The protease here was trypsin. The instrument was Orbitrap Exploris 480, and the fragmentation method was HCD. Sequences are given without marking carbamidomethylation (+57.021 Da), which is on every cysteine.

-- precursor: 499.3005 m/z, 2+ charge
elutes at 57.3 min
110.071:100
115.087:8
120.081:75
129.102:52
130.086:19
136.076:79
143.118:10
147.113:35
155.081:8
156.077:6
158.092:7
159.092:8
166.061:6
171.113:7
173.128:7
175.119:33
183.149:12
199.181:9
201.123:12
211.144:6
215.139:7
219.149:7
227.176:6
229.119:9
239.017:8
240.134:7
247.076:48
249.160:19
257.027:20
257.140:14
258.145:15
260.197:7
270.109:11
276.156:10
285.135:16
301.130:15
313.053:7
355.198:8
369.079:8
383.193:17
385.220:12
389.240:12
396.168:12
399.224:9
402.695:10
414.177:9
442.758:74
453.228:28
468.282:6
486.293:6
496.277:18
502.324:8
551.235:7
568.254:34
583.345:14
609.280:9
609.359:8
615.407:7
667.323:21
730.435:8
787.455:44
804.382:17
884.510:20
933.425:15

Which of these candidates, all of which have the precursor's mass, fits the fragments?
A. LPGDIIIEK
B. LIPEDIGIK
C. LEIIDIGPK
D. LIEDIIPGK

A: LPGDIIIEK. The matched b and y ions number 13 for A, 5 for B, 3 for C and 4 for D.

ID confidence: 0.99
Interpreted peaks:
129.102  y(1)-H2O
130.086  y(1)-NH3
147.113  y(1)
183.149  a(2)
211.144  b(2)
258.145  y(2)-H2O
270.109  internal-PGD
276.156  y(2)
355.198  a(4)
383.193  b(4)
389.240  y(3)
399.224  internal-GDII
442.758  y(8)^2
468.282  a(5)
496.277  b(5)
502.324  y(4)
609.359  b(6)
615.407  y(5)
730.435  y(6)
787.455  y(7)
884.510  y(8)